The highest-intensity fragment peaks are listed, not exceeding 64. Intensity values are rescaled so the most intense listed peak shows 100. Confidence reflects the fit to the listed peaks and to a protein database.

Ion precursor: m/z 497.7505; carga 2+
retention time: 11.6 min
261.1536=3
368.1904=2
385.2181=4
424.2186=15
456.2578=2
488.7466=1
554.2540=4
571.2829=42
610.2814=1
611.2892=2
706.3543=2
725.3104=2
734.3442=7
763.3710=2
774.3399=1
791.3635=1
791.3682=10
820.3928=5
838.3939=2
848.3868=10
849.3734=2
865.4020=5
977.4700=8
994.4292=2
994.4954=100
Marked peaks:
261.1536	y3
424.2186	y4
610.2814	y6
725.3104	y7
838.3939	y8
385.2181	b3
456.2578	b4
571.2829	b5
734.3442	b6
791.3682	b7
848.3868	b8
368.1904	b3-NH3
554.2540	b5-NH3
774.3399	b7-NH3
706.3543	a6
763.3710	a7
820.3928	a8
488.7466	precursor-H2O²⁺
994.4954	precursor
Assignment: RLDADYGGK
Est. probability: 99%
Other candidates: none found
Explained intensity: 92% | Residues whose order the peaks leave open: none

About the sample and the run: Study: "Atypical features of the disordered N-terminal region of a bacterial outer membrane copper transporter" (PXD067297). Source organism: Caulobacter vibrioides NA1000. Conditions of this sample: strain: NA1000; medium: PYE. Digestion enzyme: trypsin. Data acquired on timsTOF Pro.